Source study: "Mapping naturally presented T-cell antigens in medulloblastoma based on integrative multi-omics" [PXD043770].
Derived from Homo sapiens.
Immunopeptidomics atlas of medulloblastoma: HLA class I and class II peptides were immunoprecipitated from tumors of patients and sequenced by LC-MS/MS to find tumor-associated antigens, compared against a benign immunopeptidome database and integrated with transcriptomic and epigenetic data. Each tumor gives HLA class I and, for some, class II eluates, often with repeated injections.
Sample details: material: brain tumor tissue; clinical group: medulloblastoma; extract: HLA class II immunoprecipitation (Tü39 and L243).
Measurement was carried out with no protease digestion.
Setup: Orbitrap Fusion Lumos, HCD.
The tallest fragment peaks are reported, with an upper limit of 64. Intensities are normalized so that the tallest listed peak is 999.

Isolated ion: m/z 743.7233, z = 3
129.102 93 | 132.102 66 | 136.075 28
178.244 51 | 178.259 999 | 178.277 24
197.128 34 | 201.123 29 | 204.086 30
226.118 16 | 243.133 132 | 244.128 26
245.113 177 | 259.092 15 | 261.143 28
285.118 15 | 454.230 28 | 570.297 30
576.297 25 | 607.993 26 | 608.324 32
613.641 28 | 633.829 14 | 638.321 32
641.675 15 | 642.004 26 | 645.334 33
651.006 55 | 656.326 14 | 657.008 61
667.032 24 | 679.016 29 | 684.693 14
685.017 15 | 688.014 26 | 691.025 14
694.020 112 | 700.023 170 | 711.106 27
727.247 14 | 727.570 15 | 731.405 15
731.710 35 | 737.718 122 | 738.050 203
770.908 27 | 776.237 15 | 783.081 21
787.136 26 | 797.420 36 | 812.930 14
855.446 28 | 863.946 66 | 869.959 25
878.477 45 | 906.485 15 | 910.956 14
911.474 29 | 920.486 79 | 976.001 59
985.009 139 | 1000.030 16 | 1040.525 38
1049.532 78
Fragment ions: y1 132.102, y2 261.143, y14++ 878.477, y16++ 1000.030, b12++ 770.908, b14++ 863.946, b15++ 920.486, b16++ 985.009, b17++ 1049.532, y2-H2O 243.133, y14-NH3++ 869.959, b10-H2O++ 633.829, b13-H2O++ 797.420, b15-H2O++ 911.474, b16-H2O++ 976.001, b17-H2O++ 1040.525, prec-H2O+++ 737.718, prec-NH3+++ 738.050
Sequence: ETDKHFREKLQKADIEEI, 90%
Modified residues: none; Molecular formula: C97H157N27O33; Calculated monoisotopic mass: 2228.1437 Da; Intensity explained: 32%; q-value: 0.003; Observed mass: 2228.148 Da; Residues whose order the peaks leave open: E1-T2, D3-K4, H5-K12, A13-D14